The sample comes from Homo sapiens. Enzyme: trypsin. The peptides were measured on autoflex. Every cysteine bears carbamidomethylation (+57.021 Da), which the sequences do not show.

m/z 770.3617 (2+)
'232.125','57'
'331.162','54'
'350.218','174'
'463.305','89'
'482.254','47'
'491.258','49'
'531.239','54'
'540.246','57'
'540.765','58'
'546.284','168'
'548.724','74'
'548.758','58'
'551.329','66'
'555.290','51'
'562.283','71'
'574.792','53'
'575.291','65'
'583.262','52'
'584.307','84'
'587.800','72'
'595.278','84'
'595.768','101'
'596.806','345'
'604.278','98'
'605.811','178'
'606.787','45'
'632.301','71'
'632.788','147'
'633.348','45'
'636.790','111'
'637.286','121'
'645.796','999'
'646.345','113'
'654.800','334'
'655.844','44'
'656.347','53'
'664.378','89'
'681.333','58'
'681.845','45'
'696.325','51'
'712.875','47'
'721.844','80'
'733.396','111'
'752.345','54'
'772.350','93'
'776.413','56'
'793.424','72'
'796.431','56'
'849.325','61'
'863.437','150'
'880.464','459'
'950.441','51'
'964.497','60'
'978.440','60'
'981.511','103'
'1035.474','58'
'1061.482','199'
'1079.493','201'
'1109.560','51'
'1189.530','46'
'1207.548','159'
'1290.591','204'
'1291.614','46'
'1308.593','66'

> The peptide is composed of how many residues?
Residues: 13.

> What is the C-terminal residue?
N, that is, asparagine.

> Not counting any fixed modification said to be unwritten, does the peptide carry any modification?
Yes, modified as follows: phosphorylation on S7.

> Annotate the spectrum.
y2 232.13; y5 562.28; b3 350.22; b4 463.31; b6 664.38; b8 978.44; b9 1079.49; b9^2 540.25; b10 1207.55; b10^2 604.28; b11 1308.59; b11^2 654.80; b7-H3PO4 733.40; b8-H3PO4 880.46; b9-H3PO4 981.51; b9-H2O 1061.48; b9-H3PO4^2 491.26; b9-H2O^2 531.24; b10-H3PO4 1109.56; b10-H2O 1189.53; b10-H3PO4^2 555.29; b10-H2O^2 595.28; b10-NH3^2 595.77; b11-H2O 1290.59; b11-H3PO4^2 605.81; b11-H2O^2 645.80; int. TQT 331.16

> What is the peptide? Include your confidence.
IVHLSNS[+79.9663]FTQTVN (prob. 90%) or IVHLS[+79.9663]NSFTQTVN (prob. 10%)

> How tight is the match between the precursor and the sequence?
Theory gives m/z 770.3638; the error is then -2.7 ppm.

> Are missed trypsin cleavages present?
No, none.